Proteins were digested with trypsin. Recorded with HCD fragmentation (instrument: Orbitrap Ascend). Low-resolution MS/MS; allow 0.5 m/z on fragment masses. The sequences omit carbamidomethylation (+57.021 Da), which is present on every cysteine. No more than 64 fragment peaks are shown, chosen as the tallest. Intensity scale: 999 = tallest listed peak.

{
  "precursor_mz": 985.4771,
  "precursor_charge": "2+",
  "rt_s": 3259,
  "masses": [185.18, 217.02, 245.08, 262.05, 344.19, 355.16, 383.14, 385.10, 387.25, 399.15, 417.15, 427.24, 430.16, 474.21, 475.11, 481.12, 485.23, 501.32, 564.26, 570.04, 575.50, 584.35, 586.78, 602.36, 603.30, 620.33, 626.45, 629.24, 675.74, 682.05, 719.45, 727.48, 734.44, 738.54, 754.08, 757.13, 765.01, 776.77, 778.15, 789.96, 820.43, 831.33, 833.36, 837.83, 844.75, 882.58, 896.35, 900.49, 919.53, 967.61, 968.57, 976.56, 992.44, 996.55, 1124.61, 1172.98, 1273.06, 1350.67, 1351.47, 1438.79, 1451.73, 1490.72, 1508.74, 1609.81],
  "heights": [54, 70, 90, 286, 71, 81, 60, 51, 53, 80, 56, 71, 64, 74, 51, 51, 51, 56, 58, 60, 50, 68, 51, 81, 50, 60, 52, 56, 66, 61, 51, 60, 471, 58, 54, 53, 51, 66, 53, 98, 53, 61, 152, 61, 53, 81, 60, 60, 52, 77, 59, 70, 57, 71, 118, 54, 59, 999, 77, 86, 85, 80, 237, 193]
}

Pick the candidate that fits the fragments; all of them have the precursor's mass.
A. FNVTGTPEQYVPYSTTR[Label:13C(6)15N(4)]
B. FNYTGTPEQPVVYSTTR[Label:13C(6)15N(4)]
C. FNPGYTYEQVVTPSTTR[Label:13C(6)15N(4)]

A. Count the b and y ions that match: 14 for A, 4 for B and 6 for C.

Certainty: almost certain, 99%
Identified fragments:
1350.67 y(11)
734.44 y(6)
262.05 b(2)
1508.74 y(13)
1609.81 y(14)
833.36 y(7)
1124.61 y(9)
245.08 b(2)-17
1451.73 y(12)
602.36 b(6)-18
1490.72 y(13)-18
1351.47 y(11) isotope
474.21 y(4)
996.55 y(8)
344.19 b(3)-17
976.56 p-18^2+
501.32 b(5)-18
185.18 y(1)
387.25 y(3)